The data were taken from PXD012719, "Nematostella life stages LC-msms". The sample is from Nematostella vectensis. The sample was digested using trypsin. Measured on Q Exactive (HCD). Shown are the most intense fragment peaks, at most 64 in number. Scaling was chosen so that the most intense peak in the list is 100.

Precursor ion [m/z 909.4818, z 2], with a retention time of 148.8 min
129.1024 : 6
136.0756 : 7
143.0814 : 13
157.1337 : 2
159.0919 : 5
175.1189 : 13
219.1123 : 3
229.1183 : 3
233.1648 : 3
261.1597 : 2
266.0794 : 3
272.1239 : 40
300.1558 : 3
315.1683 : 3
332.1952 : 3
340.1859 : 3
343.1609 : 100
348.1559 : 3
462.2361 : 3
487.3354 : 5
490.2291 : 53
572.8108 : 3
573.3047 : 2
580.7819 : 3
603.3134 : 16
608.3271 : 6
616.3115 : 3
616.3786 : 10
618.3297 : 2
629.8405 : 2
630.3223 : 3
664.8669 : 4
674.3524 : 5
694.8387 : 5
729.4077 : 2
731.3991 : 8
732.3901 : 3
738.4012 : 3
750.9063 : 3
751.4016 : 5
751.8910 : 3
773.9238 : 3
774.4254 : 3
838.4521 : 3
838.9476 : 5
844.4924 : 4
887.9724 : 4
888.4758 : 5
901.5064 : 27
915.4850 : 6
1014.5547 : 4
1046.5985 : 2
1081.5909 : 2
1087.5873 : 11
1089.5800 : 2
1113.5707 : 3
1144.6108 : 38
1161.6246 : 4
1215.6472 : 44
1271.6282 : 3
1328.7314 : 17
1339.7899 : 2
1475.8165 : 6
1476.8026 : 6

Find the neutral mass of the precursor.
Using (m/z − 1.00728) × 2, the mass is 1816.949 Da.

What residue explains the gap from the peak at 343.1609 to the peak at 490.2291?
The observed gap, 147.0682, agrees with the residue mass of phenylalanine (F), 147.0684.

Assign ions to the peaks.
- b1, 143.0814
- imm W, 159.0919
- y1, 175.1189
- internal AF, 219.1123
- internal LD, 229.1183
- internal FI-CO, 233.1648
- internal FI, 261.1597
- b2, 272.1239
- a3, 315.1683
- internal AFI, 332.1952
- b3, 343.1609
- internal EAF, 348.1559
- a4, 462.2361
- y4, 487.3354
- b4, 490.2291
- y10^2+, 572.8108
- b5, 603.3134
- y11^2+, 608.3271
- y5, 616.3786
- y12^2+, 664.8669
- b6, 674.3524
- y6, 731.3991
- y13^2+, 738.4012
- y14^2+, 773.9238
- y14^2+ 13C, 774.4254
- y15^2+, 838.4521
- y15^2+ 13C, 838.9476
- y7, 844.4924
- y8, 901.5064
- y9, 1087.5873
- y10, 1144.6108
- y11, 1215.6472
- y12, 1328.7314

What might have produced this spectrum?
[Carbamyl]-VEAFIAGWGLDEALKR
Confidence in the match: 0.90

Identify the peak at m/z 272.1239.
Peak at m/z 272.1239, assigned b2: the first 2 residues (VE), charge 1+.

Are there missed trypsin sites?
Missed cleavage count: 1; located after K15.

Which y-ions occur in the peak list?
y1, y4, y5, y6, y7, y8, y9, y10, y11, y12, y13, y14 and y15.